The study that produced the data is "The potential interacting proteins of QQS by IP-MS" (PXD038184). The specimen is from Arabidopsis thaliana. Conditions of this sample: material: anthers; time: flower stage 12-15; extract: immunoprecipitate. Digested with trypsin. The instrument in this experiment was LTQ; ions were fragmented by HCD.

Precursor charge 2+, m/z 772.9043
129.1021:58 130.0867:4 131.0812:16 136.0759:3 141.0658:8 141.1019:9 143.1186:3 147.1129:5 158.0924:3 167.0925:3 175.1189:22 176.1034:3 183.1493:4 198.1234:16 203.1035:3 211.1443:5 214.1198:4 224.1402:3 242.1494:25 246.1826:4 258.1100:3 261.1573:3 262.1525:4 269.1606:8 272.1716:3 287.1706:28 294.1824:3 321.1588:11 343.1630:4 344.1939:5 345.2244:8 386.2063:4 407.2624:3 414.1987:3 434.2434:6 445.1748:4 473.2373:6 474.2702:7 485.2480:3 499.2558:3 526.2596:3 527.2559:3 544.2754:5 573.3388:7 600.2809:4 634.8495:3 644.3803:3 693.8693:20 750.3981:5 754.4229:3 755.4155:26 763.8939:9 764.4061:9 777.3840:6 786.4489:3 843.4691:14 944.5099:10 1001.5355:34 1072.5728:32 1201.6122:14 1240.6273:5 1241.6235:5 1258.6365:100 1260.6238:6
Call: [Carbamidomethyl]-TKGEAGTGNVVEAVR - 80%
Observed mass: 1543.794 Da
Peak labels: 1258.6365 is y13; 1001.5355 is y10; 1072.5728 is y11; 287.1706 is b2; 175.1189 is y1; 693.8693 is y14²⁺; 131.0812 is a1; 843.4691 is y8; 1201.6122 is y12; 944.5099 is y9; 763.8939 is p-H2O²⁺; 269.1606 is b2-H2O; 345.2244 is y3; 474.2702 is y4; 573.3388 is y5; 473.2373 is b4; 344.1939 is b3; 1241.6235 is y13-NH3; 1240.6273 is y13-H2O; 544.2754 is b5; 343.1630 is b7-NH3²⁺; 214.1198 is int. NV; 386.2063 is int. KGEA; 158.0924 is y1-NH3; 526.2596 is b5-H2O; 258.1100 is int. GEA; 786.4489 is y7